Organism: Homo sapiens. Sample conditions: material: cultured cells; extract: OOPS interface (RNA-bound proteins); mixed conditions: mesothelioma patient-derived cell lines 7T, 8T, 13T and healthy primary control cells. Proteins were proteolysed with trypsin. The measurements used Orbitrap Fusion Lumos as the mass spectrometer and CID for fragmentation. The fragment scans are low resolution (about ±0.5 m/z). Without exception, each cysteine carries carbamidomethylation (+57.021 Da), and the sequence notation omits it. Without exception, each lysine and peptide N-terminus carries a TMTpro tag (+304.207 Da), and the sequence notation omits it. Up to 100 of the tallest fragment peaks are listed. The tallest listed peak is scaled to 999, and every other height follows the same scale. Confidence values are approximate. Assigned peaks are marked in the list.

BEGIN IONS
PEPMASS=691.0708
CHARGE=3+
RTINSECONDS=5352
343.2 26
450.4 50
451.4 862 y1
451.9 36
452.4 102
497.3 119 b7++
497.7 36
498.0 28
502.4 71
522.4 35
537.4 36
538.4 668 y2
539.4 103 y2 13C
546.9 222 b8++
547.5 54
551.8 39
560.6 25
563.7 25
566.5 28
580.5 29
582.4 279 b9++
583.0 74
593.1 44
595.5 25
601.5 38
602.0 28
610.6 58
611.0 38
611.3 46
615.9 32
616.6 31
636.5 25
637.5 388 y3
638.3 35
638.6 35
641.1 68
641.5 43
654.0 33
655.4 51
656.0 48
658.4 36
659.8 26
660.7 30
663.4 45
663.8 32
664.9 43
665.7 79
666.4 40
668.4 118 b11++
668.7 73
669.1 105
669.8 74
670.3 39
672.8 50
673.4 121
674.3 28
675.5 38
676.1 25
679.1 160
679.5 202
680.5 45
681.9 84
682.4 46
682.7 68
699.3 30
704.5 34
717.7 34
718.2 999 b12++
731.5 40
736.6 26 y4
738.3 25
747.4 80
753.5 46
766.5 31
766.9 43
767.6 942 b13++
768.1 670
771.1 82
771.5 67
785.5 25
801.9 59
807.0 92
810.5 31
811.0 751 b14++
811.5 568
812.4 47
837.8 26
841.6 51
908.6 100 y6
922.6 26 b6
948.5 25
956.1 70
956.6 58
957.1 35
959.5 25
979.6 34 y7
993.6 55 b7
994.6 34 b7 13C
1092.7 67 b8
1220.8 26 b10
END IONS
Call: TFAQGLAVAGDVVSK
ID confidence: secure, 99%
Lower-ranked matches: none in contention
Modifications: only the fixed ones; Elemental formula: C81[13C]14H157N19[15N]4O27; Calculated mass: 2070.1970 Da; Error: -3.1 ppm; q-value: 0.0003; Taxon: Homo sapiens